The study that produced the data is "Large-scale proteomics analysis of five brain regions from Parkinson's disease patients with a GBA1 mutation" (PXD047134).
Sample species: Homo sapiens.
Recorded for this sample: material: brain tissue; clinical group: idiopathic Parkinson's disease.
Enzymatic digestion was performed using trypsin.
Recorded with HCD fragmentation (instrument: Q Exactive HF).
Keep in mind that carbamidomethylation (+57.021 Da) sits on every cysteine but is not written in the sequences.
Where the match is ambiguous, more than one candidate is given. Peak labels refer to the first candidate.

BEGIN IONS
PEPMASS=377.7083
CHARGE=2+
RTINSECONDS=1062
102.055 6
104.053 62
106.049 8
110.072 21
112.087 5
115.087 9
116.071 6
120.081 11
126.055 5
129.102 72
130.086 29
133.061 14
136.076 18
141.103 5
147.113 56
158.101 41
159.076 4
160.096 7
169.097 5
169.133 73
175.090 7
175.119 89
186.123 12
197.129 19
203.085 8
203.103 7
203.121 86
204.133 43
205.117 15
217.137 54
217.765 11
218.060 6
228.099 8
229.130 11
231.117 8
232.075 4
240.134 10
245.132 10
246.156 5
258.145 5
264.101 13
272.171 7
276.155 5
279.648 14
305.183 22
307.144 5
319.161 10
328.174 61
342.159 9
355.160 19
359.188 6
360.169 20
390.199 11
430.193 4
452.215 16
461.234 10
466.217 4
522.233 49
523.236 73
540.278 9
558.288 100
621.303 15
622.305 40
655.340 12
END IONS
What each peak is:
y1: 147.113
y2: 204.133
y3: 319.161
y4: 390.199
y5: 461.234
y6: 558.288
y6^2+: 279.648
y7: 655.340
y7^2+: 328.174
b2: 197.129
y1-H2O: 129.102
y1-NH3: 130.086
y2-H2O: 186.123
y6-H2O: 540.278
a2: 169.133
int PAA: 240.134
int PAAD: 355.160
int PPAAD: 452.215
Proposed peptides:
* VPPAADGK | 99%
Modified residues: none
Molecular formula: C33H55N9O11
Calculated mass: 753.4021 Da
Precursor error: -0.1 ppm
Explained intensity: 41%
Bond coverage: 7 of 7
From protein: Cell cycle exit and neuronal differentiation protein 1 (CEND1, Q8N111)
Residues: 26-33
Species: Homo sapiens
Precursor neutral mass: 753.402 Da
Residues whose order the peaks leave open: none